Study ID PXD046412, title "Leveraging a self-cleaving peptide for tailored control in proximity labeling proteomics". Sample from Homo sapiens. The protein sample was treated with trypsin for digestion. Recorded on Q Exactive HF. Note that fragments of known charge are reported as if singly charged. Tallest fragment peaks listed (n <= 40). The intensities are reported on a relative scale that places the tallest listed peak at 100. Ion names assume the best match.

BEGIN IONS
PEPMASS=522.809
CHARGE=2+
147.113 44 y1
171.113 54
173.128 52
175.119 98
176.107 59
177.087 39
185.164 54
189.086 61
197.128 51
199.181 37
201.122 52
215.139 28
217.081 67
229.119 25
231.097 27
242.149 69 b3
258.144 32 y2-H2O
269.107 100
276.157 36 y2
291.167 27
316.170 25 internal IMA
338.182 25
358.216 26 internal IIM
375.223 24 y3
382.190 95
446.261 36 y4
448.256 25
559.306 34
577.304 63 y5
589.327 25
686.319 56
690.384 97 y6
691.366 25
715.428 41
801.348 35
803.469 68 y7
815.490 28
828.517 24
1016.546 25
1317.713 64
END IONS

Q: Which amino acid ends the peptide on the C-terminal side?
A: Lysine, written K.

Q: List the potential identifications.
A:
1) AAVIIMAVEK: 99%

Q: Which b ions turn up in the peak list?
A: b3.

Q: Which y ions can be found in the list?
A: y1, y2, y3, y4, y5, y6 and y7.